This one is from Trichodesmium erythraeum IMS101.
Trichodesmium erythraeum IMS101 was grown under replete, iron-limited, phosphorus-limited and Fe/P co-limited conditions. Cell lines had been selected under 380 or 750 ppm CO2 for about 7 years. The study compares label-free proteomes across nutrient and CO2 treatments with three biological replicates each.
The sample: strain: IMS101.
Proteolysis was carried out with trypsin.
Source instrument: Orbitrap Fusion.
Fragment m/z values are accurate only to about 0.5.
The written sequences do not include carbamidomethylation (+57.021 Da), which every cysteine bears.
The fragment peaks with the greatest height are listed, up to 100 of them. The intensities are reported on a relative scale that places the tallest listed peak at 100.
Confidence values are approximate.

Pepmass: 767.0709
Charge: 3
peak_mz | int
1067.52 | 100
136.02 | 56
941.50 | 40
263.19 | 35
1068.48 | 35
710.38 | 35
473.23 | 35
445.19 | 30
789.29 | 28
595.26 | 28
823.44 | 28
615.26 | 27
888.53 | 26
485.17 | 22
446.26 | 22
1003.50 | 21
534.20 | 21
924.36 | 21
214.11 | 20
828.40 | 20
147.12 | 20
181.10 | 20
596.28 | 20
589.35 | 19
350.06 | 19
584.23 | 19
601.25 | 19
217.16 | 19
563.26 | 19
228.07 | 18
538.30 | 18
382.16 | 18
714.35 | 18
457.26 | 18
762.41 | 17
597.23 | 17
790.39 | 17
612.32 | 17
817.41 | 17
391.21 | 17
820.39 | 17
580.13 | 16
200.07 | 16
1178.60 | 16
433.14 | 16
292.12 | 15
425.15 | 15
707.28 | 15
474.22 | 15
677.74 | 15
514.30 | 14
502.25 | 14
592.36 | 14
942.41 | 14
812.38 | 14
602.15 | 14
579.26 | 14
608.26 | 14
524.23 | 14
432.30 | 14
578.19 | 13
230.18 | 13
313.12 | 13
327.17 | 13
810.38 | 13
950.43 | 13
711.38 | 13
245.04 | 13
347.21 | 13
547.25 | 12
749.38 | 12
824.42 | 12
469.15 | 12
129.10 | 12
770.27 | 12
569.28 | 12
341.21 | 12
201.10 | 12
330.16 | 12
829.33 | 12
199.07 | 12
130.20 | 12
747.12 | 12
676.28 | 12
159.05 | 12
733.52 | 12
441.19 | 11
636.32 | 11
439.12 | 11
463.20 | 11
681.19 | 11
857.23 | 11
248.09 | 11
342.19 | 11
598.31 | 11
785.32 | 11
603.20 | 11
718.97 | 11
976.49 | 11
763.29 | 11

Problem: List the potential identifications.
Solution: TATNNIVNLYQPFLDYALTK - confident

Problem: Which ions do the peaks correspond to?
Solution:
- 1067.52: y9
- 136.02: imm Y
- 941.50: b9
- 1068.48: y9 isotope
- 710.38: y6
- 595.26: y5
- 823.44: y7
- 615.26: b6
- 485.17: b5-NH3
- 828.40: b8
- 147.12: y1
- 714.35: b7
- 502.25: b5
- 942.41: b9 isotope
- 432.30: y4
- 230.18: y2-H2O
- 810.38: b8-H2O
- 711.38: y6 isotope
- 824.42: y7 isotope
- 129.10: y1-H2O
- 829.33: b8 isotope
- 248.09: y2

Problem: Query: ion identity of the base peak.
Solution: For m/z 1067.52, the assignment is y9: the last 9 residues (PFLDYALTK), charge 1+.